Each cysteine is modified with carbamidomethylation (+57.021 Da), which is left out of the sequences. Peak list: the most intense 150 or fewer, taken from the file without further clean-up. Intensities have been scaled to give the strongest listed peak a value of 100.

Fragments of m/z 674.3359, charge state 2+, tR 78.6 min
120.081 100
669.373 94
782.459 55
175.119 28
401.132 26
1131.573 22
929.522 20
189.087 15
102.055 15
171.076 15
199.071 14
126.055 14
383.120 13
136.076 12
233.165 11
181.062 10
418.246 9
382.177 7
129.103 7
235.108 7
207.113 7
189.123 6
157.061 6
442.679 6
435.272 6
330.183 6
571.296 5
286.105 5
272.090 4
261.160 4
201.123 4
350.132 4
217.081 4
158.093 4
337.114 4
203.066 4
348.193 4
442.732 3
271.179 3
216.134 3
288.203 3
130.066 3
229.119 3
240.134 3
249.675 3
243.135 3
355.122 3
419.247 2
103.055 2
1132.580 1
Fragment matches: 175.119 y_1, 288.203 y_2, 435.272 y_3, 669.373 y_5, 782.459 y_6, 929.522 y_7, 1131.573 y_9, 217.081 b_2, 158.093 y_1-NH3, 271.179 y_2-NH3, 418.246 y_3-NH3, 199.071 b_2-H2O, 286.105 b_3-H2O, 401.132 b_4-H2O, 102.055 a_1, 189.087 a_2, 201.123 internal-IS, 203.066 internal-SD, 207.113 internal-SF-CO, 233.165 internal-FI-CO, 235.108 internal-SF, 261.160 internal-FI, 330.183 internal-FIS-H2O, 348.193 internal-FIS, 382.177 internal-SFF, 120.081 imm. F, 419.247 y_3-NH3 isotope, 1132.580 y_9 isotope
ID: ESSDFISFFLR (99%)
Formula: C63H90N14O19
Intensity explained: 79%
Bond coverage: 7 of 10
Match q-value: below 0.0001
From protein: DUF4912 domain-containing protein (FUT82_06125, A0A0B7GQR7)
Protein positions: 100-110
Precursor neutral mass: 1346.657 Da
Stretches of unproven order: E1-S2, S3-D4, S7-F8

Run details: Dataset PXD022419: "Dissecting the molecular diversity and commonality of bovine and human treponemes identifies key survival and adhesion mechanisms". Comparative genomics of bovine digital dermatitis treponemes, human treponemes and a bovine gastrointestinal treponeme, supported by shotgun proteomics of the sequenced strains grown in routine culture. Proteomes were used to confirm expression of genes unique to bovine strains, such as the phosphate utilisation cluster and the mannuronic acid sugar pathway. Sample conditions: material: cell pellet. Peptides were generated by digestion with trypsin. The data come from Q Exactive.